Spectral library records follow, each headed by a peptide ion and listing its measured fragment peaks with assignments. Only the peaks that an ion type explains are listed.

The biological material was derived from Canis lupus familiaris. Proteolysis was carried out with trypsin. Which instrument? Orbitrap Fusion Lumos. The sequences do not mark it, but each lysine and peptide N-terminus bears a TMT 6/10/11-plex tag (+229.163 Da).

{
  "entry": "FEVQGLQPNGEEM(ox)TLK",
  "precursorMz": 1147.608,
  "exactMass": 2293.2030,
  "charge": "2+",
  "msms": [[230.1698, 741, "cleaved tag"], [349.2436, 185, "a(1)"], [376.2757, 509, "y(1)"], [377.2383, 256, "b(1)"], [398.1673, 72, "internal PNGE"], [478.2859, 225, "a(2)"], [489.3600, 380, "y(2)"], [506.2813, 999, "b(2)"], [577.3550, 229, "a(3)"], [590.4072, 228, "y(3)"], [605.3498, 473, "b(3)"], [673.4451, 242, "y(4)-CH4SO"], [705.4143, 161, "a(4)"], [733.4085, 479, "b(4)"], [790.4304, 719, "b(5)"], [802.4881, 171, "y(5)-CH4SO"], [875.5203, 427, "a(6)"], [903.5140, 712, "b(6)"], [931.5270, 71, "y(6)-CH4SO"], [988.5491, 162, "y(7)-CH4SO"], [1003.5790, 211, "a(7)"], [1031.5732, 761, "b(7)"], [1102.5927, 81, "y(8)-CH4SO"], [1115.6095, 522, "prec-CH4SO++"], [1199.6479, 872, "y(9)-CH4SO"], [1263.6456, 163, "y(9)"], [1327.7067, 72, "y(10)-CH4SO"], [1428.7316, 55, "b(11)"], [1497.8107, 149, "y(12)-CH4SO"], [1557.7780, 52, "b(12)"], [1625.8663, 70, "y(13)-CH4SO"]]
}
Posterior probability: 0.99

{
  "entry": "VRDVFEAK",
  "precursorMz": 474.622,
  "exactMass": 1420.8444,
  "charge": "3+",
  "msms": [[120.0808, 471, "Imm-F"], [230.1705, 594, "cleaved tag"], [243.1736, 131, "b(2)++"], [329.2383, 100, "b(1)"], [376.2762, 670, "y(1)"], [447.3136, 819, "y(2)"], [468.3141, 74, "b(2)-NH3"], [558.3450, 208, "y(3)-H2O"], [576.3563, 563, "y(3)"], [583.3408, 999, "b(3)-NH3"], [600.3672, 709, "b(3)"], [682.4102, 409, "b(4)-NH3"], [723.4250, 276, "y(4)"], [822.4937, 130, "y(5)"], [829.4788, 147, "b(5)-NH3"], [846.5062, 162, "b(5)"], [947.5546, 348, "a(6)"], [975.5477, 439, "b(6)"], [1046.5859, 128, "b(7)"]]
}
Posterior probability: 0.99

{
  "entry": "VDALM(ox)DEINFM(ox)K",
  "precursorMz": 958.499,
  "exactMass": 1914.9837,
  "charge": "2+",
  "msms": [[230.1704, 999, "cleaved tag"], [301.2440, 571, "a(1)"], [329.2386, 300, "b(1)"], [376.2760, 338, "y(1)"], [416.2709, 183, "a(2)"], [444.2663, 971, "b(2)"], [459.3134, 331, "y(2)-CH4SO"], [487.3082, 85, "a(3)"], [515.3035, 558, "b(3)"], [523.3113, 86, "y(2)"], [600.3920, 176, "a(4)"], [606.3823, 172, "y(3)-CH4SO"], [628.3870, 453, "b(4)"], [711.4252, 126, "b(5)-CH4SO"], [720.4252, 359, "y(4)-CH4SO"], [826.4524, 600, "b(6)-CH4SO"], [833.5089, 166, "y(5)-CH4SO"], [890.4514, 101, "b(6)"], [926.5001, 591, "prec-CH4SO++"], [955.4947, 402, "b(7)-CH4SO"], [962.5514, 260, "y(6)-CH4SO"], [1019.4943, 111, "b(7)"], [1068.5774, 233, "b(8)-CH4SO"], [1077.5759, 111, "y(7)-CH4SO"], [1182.6196, 205, "b(9)-CH4SO"], [1329.6899, 97, "b(10)-CH4SO"]]
}
Posterior probability: 0.99

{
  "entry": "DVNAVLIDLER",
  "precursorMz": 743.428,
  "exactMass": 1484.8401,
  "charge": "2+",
  "msms": [[158.0920, 96, "y(1)-NH3"], [175.1184, 748, "y(1)"], [229.1164, 73, "internal ID"], [230.1696, 361, "cleaved tag"], [285.1562, 101, "internal VNA"], [287.1348, 91, "y(2)-NH3"], [345.1970, 713, "b(1)"], [400.2203, 84, "y(3)-NH3"], [416.2711, 130, "a(2)"], [417.2458, 999, "y(3)"], [444.2656, 115, "b(2)"], [515.2487, 118, "y(4)-NH3"], [532.2759, 91, "y(4)"], [558.3090, 319, "b(3)"], [629.3465, 663, "b(4)"], [728.4142, 788, "b(5)"], [734.9156, 227, "prec-NH3++"], [758.4392, 181, "y(6)"], [841.4990, 602, "b(6)"], [928.5448, 164, "y(8)"], [954.5793, 132, "b(7)"], [1042.5914, 265, "y(9)"], [1069.6112, 535, "b(8)"], [1141.6603, 657, "y(10)"]]
}
Posterior probability: 0.99

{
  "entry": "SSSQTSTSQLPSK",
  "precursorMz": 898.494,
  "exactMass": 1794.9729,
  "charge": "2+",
  "msms": [[230.1701, 454, "cleaved tag"], [317.2023, 102, "b(1)"], [376.2752, 189, "y(1)"], [491.2643, 85, "b(3)"], [560.3615, 999, "y(3)"], [619.3232, 173, "b(4)"], [673.4406, 144, "y(4)"], [720.3766, 112, "b(5)"], [779.4117, 85, "a(6)"], [807.4042, 115, "b(6)"], [888.5397, 132, "y(6)"], [889.4902, 166, "prec-H2O++"], [908.4547, 147, "b(7)"], [977.4778, 88, "b(8)-H2O"], [1095.5422, 137, "a(9)"], [1105.5229, 126, "b(9)-H2O"], [1123.5454, 320, "b(9)"], [1236.6263, 264, "b(10)"]]
}
Posterior probability: 0.99

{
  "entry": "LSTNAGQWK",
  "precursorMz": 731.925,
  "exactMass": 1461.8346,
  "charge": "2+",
  "msms": [[230.1697, 999, "cleaved tag"], [315.2592, 254, "a(1)"], [343.2541, 302, "b(1)"], [376.2758, 488, "y(1)"], [430.2862, 150, "b(2)"], [503.3393, 61, "a(3)"], [531.3336, 122, "b(3)"], [562.3553, 388, "y(2)"], [617.3801, 66, "a(4)"], [645.3780, 192, "b(4)"], [688.4229, 64, "a(5)"], [690.4191, 75, "y(3)"], [716.4153, 195, "b(5)"], [747.4357, 261, "y(4)"], [773.4390, 160, "b(6)"], [818.4718, 83, "y(5)"], [901.4973, 230, "b(7)"], [932.5210, 74, "y(6)"], [1033.5645, 95, "y(7)"], [1087.5859, 92, "b(8)"], [1120.5973, 247, "y(8)"]]
}
Posterior probability: 0.99